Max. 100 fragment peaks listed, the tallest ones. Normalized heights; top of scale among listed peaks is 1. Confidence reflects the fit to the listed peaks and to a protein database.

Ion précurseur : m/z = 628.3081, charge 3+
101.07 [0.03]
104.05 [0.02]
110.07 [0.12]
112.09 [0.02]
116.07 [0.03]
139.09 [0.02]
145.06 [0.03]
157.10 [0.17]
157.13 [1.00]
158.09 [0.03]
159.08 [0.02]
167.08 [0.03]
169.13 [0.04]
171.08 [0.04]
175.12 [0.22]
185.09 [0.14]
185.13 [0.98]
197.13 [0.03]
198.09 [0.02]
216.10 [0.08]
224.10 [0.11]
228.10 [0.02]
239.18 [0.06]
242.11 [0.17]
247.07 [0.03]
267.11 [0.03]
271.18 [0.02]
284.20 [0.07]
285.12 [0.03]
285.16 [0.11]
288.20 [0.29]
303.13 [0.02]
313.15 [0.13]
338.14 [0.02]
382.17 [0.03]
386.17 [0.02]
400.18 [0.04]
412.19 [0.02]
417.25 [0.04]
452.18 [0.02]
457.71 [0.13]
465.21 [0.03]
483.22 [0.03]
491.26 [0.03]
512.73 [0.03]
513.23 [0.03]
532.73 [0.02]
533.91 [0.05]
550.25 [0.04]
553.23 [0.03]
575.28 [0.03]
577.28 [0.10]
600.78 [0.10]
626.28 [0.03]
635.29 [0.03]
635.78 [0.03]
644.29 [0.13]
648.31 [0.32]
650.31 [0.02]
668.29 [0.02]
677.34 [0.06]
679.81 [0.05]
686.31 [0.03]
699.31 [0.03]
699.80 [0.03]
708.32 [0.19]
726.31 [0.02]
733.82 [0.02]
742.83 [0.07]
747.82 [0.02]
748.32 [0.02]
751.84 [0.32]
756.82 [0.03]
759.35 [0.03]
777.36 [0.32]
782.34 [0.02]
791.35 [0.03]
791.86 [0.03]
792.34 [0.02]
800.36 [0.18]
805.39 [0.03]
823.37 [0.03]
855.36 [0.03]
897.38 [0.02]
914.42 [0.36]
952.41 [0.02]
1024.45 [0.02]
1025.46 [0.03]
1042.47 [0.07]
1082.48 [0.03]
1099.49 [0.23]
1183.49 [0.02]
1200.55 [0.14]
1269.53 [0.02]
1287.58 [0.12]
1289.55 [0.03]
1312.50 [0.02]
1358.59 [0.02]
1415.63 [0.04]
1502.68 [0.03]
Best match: AIVPSGASTGQHEAC(+57.02)ELR
Chance of being right: 99%
Monoisotopic mass: 1881.9003 Da
Intensity explained: 86%
Bond coverage: 16 of 17
Protein match: Enolase (emp-7, Q7RV85)
Residues: 33-50
Species: Neurospora crassa
Precursor neutral mass: 1881.902 Da
Stretches of unproven order: A1-I2
Fragment annotation:
| m/z | ion |
|---|---|
| 157.13 | a2 |
| 185.13 | b2 |
| 914.42 | y7 |
| 648.31 | y5 |
| 777.36 | y6 |
| 751.84 | y14++ |
| 288.20 | y2 |
| 1099.49 | y9 |
| 175.12 | y1 |
| 708.32 | y13++ |
| 800.36 | y15++ |
| 157.10 | int PS-CO |
| 242.11 | int PSG |
| 1200.55 | y10 |
| 185.09 | int PS |
| 644.29 | y11++ |
| 313.15 | int PSGA |
| 457.71 | y7++ |
| 1287.58 | y11 |
| 110.07 | immonium H |
| 224.10 | int PSG-H2O |
| 600.78 | y10++ |
| 577.28 | y4 |
| 216.10 | int SGA |
| 1042.47 | y8 |
| 742.83 | y14-H2O++ |
| 284.20 | b3 |
| 679.81 | y12++ |
| 533.91 | y15+++ |
| 550.25 | y9++ |
| 400.18 | int PSGAS |
| 417.25 | y3 |
| 169.13 | int VP-CO |
| 1415.63 | y13 |
| 145.06 | int SG |
| 513.23 | y8-NH3++ |
| 791.86 | y15-NH3++ |
| 158.09 | y1-NH3 |
| 1025.46 | y8-NH3 |
| 1502.68 | y14 |
| 197.13 | int VP |
| 635.29 | y11-H2O++ |
| 791.35 | y15-H2O++ |
| 101.07 | immonium Q |
| 512.73 | y8-H2O++ |
| 635.78 | y11-NH3++ |
| 759.35 | y6-H2O |
| 699.31 | y13-H2O++ |
| 167.08 | int PS-H2O |
| 1082.48 | y9-NH3 |
| 267.11 | int HE |
| 699.80 | y13-NH3++ |
| 271.18 | y2-NH3 |
| 303.13 | int SGAS |
| 159.08 | int AS |
| 198.09 | int SGA-H2O |
| 338.14 | int HEA |
| 112.09 | immonium R-NH3 |

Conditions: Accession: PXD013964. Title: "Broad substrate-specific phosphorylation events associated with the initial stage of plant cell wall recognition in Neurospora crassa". Origin (species): Neurospora crassa. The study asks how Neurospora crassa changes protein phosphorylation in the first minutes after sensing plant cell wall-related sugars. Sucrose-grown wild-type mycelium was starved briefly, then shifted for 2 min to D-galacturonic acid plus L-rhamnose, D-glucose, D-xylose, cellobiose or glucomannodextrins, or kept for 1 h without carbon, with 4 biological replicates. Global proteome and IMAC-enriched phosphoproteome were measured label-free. The peptides come from proteins digested with trypsin. Instrument of acquisition: Q Exactive.